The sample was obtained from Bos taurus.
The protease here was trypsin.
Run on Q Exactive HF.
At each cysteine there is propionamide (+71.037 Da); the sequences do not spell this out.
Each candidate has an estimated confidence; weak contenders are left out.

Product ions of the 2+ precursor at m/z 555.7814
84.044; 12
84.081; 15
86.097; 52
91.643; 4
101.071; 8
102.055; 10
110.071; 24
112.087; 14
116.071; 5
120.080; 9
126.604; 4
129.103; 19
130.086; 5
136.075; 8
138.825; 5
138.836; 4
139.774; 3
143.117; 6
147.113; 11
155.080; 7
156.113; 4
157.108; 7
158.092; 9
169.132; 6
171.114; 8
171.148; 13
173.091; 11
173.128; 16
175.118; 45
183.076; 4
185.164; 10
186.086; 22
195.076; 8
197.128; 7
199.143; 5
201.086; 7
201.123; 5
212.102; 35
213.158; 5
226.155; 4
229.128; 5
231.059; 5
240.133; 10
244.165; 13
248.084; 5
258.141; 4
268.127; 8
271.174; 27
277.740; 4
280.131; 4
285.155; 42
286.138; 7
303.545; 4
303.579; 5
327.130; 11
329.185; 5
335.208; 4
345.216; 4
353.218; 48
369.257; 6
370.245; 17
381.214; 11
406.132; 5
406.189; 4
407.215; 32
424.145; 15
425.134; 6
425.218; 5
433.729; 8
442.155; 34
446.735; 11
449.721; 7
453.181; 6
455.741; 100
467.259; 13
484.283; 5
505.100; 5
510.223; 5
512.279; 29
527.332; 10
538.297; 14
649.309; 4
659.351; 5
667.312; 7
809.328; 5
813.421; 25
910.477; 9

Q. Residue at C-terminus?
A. K, lysine.

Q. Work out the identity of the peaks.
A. 84.044 -> immonium E-H2O, 84.081 -> immonium K-NH3, 101.071 -> immonium Q, 102.055 -> a1, 129.103 -> y1-H2O, 130.086 -> y1-NH3, 147.113 -> y1, 173.091 -> a2, 183.076 -> b2-H2O, 201.086 -> b2, 226.155 -> y2-H2O, 244.165 -> y2, 280.131 -> b3-H2O, 345.216 -> y3, 407.215 -> y7++, 446.735 -> y8-H2O++, 455.741 -> y8++, 659.351 -> y5, 813.421 -> y7, 910.477 -> y8

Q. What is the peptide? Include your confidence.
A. EAPPGWQTPK
Confidence: secure, 99%

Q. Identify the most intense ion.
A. What appears at m/z 455.741 is y8++, namely the last 8 residues (PPGWQTPK), charge 2+.